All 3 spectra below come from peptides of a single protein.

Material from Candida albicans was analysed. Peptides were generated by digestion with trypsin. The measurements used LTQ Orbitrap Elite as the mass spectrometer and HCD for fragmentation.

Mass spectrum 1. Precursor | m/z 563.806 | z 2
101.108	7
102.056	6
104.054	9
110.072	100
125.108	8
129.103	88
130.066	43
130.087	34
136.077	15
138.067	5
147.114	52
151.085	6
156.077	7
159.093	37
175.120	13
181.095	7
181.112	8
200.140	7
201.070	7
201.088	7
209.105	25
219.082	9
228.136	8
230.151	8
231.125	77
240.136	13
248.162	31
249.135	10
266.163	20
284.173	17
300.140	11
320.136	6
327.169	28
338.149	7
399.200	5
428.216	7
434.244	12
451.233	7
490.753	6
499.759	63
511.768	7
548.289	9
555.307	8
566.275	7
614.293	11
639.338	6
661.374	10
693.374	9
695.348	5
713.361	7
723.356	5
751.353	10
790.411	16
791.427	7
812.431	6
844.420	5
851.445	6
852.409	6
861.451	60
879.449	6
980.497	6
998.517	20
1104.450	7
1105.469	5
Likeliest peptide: KHAELNWTK
Certainty: secure, 99%
Fragment matches:
- y1, 147.114
- y2, 248.162
- y3, 434.244
- y4, 548.289
- y5, 661.374
- y6, 790.411
- y7, 861.451
- y8, 998.517
- y8++, 499.759
- b2, 266.163
- b6, 693.374
- b7, 879.449
- b8, 980.497
- b8++, 490.753
- y1-H2O, 129.103
- y1-NH3, 130.087
- y2-H2O, 230.151
- y7-NH3, 844.420
- b2-NH3, 249.135
- a1, 101.108
- int LN-CO, 200.140
- int AE, 201.088
- int HA, 209.105
- int LN, 228.136
- int HAE-H2O, 320.136
- int HAE, 338.149
- int AELN, 428.216
- int HAEL, 451.233
- immonium E, 102.056
- immonium H, 110.072
- immonium W, 159.093

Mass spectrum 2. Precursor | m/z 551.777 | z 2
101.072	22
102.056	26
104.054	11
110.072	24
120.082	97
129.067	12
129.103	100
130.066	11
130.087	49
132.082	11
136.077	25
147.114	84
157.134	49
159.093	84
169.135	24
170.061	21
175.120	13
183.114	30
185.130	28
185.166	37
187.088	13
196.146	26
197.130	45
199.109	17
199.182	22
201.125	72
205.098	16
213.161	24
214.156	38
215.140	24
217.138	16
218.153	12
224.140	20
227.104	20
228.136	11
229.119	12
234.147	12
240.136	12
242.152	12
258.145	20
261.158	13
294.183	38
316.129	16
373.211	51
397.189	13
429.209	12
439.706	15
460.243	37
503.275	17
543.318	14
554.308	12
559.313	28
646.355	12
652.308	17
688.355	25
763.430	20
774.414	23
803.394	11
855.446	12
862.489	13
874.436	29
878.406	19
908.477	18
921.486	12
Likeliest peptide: EVWEVSPEK
Certainty: secure, 99%
Fragment matches:
- y1, 147.114
- y3, 373.211
- y4, 460.243
- y5, 559.313
- y6, 688.355
- y7, 874.436
- b2, 229.119
- y1-H2O, 129.103
- y1-NH3, 130.087
- y2-H2O, 258.145
- y7-NH3++, 429.209
- b3-H2O, 397.189
- a1, 102.056
- a2, 201.125
- immonium W, 159.093

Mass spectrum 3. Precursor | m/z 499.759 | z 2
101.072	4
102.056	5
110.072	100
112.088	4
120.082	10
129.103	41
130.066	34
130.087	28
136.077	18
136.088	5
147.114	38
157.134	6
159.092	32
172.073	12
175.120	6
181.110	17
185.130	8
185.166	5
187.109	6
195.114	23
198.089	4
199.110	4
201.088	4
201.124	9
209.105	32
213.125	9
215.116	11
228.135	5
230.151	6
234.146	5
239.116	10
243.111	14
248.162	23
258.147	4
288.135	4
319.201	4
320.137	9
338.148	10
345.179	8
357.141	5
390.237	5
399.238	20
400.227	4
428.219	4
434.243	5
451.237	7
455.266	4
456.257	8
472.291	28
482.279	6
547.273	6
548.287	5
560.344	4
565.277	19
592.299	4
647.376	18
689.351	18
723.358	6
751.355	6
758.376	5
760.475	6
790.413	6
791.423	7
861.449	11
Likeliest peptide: HAELNWTK
Certainty: secure, 99%
Fragment matches:
- y1, 147.114
- y2, 248.162
- y3, 434.243
- y4, 548.287
- y6, 790.413
- y7, 861.449
- b2, 209.105
- b3, 338.148
- b4, 451.237
- b5, 565.277
- b6, 751.355
- y1-H2O, 129.103
- y1-NH3, 130.087
- y2-H2O, 230.151
- b3-H2O, 320.137
- a2, 181.110
- a6, 723.358
- int AE, 201.088
- int LN, 228.135
- int WT, 288.135
- int AELN, 428.219
- immonium E, 102.056
- immonium H, 110.072
- immonium W, 159.092

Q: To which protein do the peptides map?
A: Electron transfer flavoprotein-ubiquinone oxidoreductase (CAALFM_C501960CA, A0A1D8PNB3).

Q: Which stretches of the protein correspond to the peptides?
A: EVWEVSPEK (278-286), KHAELNWTK (553-561), HAELNWTK (554-561).

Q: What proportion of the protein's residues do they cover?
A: 18 of its 627 residues (3%).